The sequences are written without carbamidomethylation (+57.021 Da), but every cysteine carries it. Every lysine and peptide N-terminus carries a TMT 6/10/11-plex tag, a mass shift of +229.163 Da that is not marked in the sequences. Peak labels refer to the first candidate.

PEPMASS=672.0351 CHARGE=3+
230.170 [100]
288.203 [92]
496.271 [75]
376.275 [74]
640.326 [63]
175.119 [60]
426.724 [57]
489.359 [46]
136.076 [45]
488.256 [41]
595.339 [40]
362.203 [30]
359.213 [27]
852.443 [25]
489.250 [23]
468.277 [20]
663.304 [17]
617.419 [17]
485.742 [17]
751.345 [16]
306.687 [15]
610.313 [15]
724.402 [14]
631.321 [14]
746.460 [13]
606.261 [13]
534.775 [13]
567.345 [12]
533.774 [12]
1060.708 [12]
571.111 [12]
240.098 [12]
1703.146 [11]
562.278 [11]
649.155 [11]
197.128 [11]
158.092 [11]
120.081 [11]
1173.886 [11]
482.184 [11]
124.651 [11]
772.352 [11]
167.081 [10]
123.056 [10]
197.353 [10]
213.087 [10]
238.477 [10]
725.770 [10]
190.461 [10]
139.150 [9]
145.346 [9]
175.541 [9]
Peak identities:
376.275 → y(1)
489.359 → y(2)
617.419 → y(3)
746.460 → y(4)
359.213 → b(1)
496.271 → b(2)
595.339 → b(3)
362.203 → b(4)++
852.443 → b(5)
426.724 → b(5)++
533.774 → b(7)++
468.277 → a(2)
567.345 → a(3)
230.170 → tag ion
Rank 1: EHVQEVDTTEQLK (0.99)
Chemical formula: C81[13C]8H146N20[15N]2O30 | Cleavages seen: 10 of 12 | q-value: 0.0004 | Protein match: Myelin regulatory factor (Myrf, Q3UR85) | Position in protein: 593-605 | Protein's organism: Mus musculus | Neutral mass: 2013.083 Da | Order not shown by the fragments: V6-D7

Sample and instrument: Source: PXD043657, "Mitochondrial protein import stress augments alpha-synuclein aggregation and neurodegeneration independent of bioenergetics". The sample comes from Mus musculus. The sample: material: spinal cord, Triton X-100 insoluble fraction; extract: 0.5% Triton X-100 insoluble fraction. Proteins were subjected to digestion with trypsin. MS/MS acquired on Orbitrap Fusion Lumos.